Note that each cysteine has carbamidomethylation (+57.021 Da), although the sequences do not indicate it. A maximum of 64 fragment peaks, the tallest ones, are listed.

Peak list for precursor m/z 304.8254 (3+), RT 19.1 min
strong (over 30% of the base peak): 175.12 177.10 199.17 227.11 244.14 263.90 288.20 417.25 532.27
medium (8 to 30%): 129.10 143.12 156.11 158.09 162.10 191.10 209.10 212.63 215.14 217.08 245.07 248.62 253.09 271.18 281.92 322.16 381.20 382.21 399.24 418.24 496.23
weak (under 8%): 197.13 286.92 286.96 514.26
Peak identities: y(1) +R 175.12 | y(2) +I 288.20 | y(3) +E 417.25 | y(4) +D 532.27 | b(2) +SR 244.14 | b(3) +H 381.20 | b(3)^2+ 191.10 | b(4) +D 496.23 | b(4)^2+ 248.62 | y(1)-17 158.09 | y(2)-17 271.18 | y(3)-18 399.24 | y(4)-18 514.26 | b(2)-17 227.11 | internal DE-28 217.08 | internal DE 245.07 | internal HD 253.09
Best match: SRHDEIR (confident)
Monoisotopic mass: 911.4573 Da
Precursor error: -3.2 ppm
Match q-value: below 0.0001
From protein: Pituitary tumor-transforming gene 1 protein-interacting protein (Pttg1ip, Q6P767)
Precursor neutral mass: 911.454 Da

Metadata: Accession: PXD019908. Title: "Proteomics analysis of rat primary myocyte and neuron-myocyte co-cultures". Source species: Rattus norvegicus. The peptides result from digestion with trypsin. The spectra were recorded on Q Exactive.